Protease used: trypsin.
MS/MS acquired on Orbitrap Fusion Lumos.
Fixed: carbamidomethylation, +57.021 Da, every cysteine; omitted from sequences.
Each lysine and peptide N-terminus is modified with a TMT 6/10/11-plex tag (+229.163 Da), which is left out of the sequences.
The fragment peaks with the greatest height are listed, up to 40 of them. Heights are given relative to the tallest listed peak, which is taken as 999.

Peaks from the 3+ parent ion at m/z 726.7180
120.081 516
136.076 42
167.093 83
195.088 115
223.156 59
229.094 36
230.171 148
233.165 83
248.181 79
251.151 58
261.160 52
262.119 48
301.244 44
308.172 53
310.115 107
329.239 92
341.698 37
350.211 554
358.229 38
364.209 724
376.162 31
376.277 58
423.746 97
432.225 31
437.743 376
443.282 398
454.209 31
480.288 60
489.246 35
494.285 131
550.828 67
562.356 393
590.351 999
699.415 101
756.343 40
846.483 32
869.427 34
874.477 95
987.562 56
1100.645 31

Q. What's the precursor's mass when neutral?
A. It is 2177.132 Da, since (m/z − 1.00728) × 3 gives that value.

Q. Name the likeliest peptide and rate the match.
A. VNFHFILFNNVDGHLY (0.99)

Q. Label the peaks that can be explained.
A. y3 432.23, y4 489.25, b1 329.24, b2 443.28, b3 590.35, b4++ 364.21, b5 874.48, b5++ 437.74, b6 987.56, b6++ 494.29, b7 1100.65, b7++ 550.83, a1 301.24, a3 562.36, a5 846.48, GH-CO internal 167.09, GH internal 195.09, HL-CO internal 223.16, NN internal 229.09, FI-CO internal 233.17, HL internal 251.15, FI internal 261.16, NF internal 262.12, GHL internal 308.17, DGH internal 310.12, FNN internal 376.16, F immonium 120.08, Y immonium 136.08, intact tag 230.17

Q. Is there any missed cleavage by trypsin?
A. No.

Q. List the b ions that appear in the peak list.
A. b1, b2, b3, b4, b5, b6 and b7.

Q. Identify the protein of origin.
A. Ubiquitin carboxyl-terminal hydrolase isozyme L1 (Uchl1, Q9R0P9), residues 158 to 173.

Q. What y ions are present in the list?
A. y3 and y4.